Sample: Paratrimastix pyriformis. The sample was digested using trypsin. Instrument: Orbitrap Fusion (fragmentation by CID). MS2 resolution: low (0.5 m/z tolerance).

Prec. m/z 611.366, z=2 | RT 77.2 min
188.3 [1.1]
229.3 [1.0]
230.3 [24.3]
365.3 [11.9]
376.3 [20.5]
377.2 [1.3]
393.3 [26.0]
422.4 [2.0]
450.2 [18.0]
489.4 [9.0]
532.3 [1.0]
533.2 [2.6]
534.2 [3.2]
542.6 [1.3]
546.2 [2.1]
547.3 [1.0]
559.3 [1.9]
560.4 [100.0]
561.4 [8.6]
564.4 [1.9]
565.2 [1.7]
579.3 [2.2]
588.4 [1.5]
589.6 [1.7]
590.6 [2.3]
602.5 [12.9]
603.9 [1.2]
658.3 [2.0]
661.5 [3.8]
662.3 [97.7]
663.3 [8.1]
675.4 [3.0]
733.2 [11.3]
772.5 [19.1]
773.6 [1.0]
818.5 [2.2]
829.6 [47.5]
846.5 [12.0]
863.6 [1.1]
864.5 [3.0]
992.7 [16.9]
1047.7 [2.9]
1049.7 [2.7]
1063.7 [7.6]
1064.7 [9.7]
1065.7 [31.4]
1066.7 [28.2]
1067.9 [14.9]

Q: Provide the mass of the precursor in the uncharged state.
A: 1220.717 Da. Working: subtract the proton mass 1.00728 from the m/z, then multiply by 2.

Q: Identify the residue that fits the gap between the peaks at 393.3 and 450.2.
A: Observed 56.9, residue mass 57.0, matched to glycine (G).

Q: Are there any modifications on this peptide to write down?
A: Modified: yes (a TMT 6/10/11-plex tag on the N-terminus and a TMT 6/10/11-plex tag on K7).

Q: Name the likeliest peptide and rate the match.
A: [+229.1629]-YGPDALK[+229.1629]
Reliability: confident, 99%

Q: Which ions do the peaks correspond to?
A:
m/z 376.3: y1
m/z 489.4: y2
m/z 560.4: y3
m/z 675.4: y4
m/z 772.5: y5
m/z 829.6: y6
m/z 393.3: b1
m/z 450.2: b2
m/z 662.3: b4
m/z 846.5: b6
m/z 658.3: y4-NH3
m/z 365.3: a1
m/z 818.5: a6
m/z 602.5: parent-H2O++
m/z 377.2: y1 iso1
m/z 561.4: y3 iso1
m/z 663.3: b4 iso1
m/z 773.6: y5 iso1

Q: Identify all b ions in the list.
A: b1, b2, b4 and b6.

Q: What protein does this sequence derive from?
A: Oligoendopeptidase f (PAPYR_5209, A0ABQ8UMJ6), residues 232 to 238.

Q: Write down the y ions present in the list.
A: y1, y2, y3, y4, y5 and y6.

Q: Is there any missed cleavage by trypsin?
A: None.